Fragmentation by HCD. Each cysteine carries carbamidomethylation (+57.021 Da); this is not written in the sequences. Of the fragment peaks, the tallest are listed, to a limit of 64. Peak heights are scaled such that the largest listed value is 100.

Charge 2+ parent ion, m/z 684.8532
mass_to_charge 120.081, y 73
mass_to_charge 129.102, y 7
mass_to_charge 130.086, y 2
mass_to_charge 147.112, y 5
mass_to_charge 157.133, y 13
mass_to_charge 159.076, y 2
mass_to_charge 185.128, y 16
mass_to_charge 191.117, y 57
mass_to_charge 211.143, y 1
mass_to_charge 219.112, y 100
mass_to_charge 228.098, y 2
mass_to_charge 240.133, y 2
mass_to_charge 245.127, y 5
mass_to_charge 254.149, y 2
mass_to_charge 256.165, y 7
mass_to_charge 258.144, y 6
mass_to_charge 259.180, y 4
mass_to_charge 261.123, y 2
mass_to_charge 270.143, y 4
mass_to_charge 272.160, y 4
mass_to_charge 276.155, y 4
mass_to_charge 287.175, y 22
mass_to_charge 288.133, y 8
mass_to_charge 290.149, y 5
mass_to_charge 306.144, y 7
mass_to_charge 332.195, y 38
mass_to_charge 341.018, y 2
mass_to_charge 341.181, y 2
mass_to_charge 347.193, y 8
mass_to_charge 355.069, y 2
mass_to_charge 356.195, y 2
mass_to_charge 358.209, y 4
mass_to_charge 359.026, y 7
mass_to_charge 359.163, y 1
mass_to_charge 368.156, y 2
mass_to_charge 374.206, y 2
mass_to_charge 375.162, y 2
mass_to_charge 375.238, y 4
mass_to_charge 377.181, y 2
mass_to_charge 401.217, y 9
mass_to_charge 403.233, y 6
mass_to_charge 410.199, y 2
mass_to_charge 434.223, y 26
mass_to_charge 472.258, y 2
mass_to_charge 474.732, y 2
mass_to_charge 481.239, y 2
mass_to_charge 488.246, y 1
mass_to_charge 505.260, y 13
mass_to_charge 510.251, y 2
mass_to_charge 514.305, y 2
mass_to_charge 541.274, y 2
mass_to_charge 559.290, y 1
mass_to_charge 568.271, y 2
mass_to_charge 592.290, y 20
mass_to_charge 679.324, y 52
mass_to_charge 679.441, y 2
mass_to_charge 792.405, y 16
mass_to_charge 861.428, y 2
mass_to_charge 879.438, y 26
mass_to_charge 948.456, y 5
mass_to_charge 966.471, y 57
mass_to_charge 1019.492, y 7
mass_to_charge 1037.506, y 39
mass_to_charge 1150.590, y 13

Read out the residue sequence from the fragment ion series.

From precursor m/z 684.8532 and charge 2+, the neutral mass comes to 1367.692 Da.

With water plus a proton (19.018) as the starting point, the y ladder from the C-terminus reads:
y1 147.112: +128.094 = K
y2 276.155: +129.043 = E
y3 347.193: +71.038 = A
y4 434.223: +87.030 = S
y5 505.260: +71.037 = A
y6 592.290: +87.030 = S
y7 679.324: +87.034 = S
y8 792.405: +113.081 = L/I
y9 879.438: +87.033 = S
y10 966.471: +87.033 = S
y11 1037.506: +71.035 = A
y12 1150.590: +113.084 = L/I
What is left from the last y ion to MH+: 218.11 = maybe A + F; order not shown

Reading from the N-terminal end, the b series starts at a proton (1.007):
b2 219.112: +218.105 = maybe A + F; order not shown
b3 332.195: +113.083 = L/I
b4 403.233: +71.038 = A

Result: <gap 218.105>LASSLSSASAEK, incomplete where a mass is shown. Each L may be isoleucine.

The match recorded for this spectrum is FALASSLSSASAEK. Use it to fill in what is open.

Gap 218.105 -> FA (218.106)
The peptide's calculated mass is 1367.693 Da.

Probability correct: 99%
Fragment annotation: imm F = 120.081, y1-H2O = 129.102, y1-NH3 = 130.086, y1 = 147.112, internal AL-CO = 157.133, internal AS = 159.076, internal AL = 185.128, a2 = 191.117, b2 = 219.112, internal LAS-H2O = 254.149, internal ALA = 256.165, y2-H2O = 258.144, internal LAS = 272.160, y2 = 276.155, b3 = 332.195, y3 = 347.193, a4 = 375.238, b4 = 403.233, y4 = 434.223, b5-H2O = 472.258, y10-H2O^2+ = 474.732, y5 = 505.260, y11-H2O^2+ = 510.251, b6-H2O = 559.290, y6 = 592.290, y7 = 679.324, y8 = 792.405, y9-H2O = 861.428, y9 = 879.438, y10-H2O = 948.456, y10 = 966.471, y11-H2O = 1019.492, y11 = 1037.506, y12 = 1150.590